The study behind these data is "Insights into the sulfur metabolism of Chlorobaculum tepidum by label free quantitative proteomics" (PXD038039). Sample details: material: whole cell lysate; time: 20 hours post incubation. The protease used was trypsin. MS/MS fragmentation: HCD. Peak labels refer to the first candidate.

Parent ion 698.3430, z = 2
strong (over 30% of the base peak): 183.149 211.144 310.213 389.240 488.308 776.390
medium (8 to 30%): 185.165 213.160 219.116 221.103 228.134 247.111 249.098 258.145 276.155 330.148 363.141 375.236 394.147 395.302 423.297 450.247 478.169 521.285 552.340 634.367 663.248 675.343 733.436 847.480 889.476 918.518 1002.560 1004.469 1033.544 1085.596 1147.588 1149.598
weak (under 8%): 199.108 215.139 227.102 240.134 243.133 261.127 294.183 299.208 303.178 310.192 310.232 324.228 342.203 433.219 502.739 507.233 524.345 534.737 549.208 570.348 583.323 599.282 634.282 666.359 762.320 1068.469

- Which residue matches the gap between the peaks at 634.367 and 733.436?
  The interval measures 99.069 and matches valine (V), residue mass 99.068.

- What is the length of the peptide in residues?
  Its length is 13 residues.

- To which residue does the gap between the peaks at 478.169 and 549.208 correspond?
  The spacing of 71.039 matches alanine (A), whose residue mass is 71.037.

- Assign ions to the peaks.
  303.178 y3, 450.247 y4, 521.285 y5, 634.367 y6, 733.436 y7, 847.480 y8, 918.518 y9, 1033.544 y10, 1147.588 y11, 249.098 b2, 363.141 b3, 478.169 b4, 549.208 b5, 663.248 b6, 762.320 b7, 433.219 y4-17, 221.103 a2

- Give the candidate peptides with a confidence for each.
  [-17.0265]-QHNDANVLAFGAR
Confidence: firm, 99%
Looks chimeric with: M[+15.9949]VM[+15.9949]LLTGQDSIR [z=2] - 247.111 b2, 375.236 y3, 394.147 b3, 507.233 b4, 675.343 y6, 776.390 y7, 889.476 y8, 1002.560 y9, 1149.598 y10